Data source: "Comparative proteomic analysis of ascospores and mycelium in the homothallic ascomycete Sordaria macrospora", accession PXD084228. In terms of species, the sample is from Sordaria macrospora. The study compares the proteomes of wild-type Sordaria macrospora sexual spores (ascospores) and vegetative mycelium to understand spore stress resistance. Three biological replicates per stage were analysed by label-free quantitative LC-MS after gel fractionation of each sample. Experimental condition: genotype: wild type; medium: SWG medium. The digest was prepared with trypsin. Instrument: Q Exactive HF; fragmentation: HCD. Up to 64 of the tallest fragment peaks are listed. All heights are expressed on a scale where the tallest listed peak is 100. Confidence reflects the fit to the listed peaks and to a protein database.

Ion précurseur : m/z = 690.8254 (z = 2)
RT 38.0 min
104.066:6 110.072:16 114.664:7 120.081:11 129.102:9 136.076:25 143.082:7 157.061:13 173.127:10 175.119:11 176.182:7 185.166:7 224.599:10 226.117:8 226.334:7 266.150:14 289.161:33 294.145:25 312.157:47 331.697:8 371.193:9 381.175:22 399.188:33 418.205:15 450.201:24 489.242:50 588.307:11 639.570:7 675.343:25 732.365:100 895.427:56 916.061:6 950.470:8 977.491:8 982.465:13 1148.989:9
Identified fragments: {"136.076": "imm Y", "175.119": "y1", "289.161": "y2", "294.145": "b3-H2O", "312.157": "b3", "371.193": "a4", "381.175": "b4-H2O", "399.188": "b4", "418.205": "y3", "489.242": "y4", "588.307": "y5", "675.343": "y6", "732.365": "y7", "895.427": "y8", "982.465": "y9"}
Matches:
- [Gln->pyro-Glu]-QSLSSYGSVAENR	very high
Mass error: +3.3 ppm
Organism: Sordaria macrospora
Neutral mass: 1379.636 Da
Order not fixed by the main ion series: Q1-L3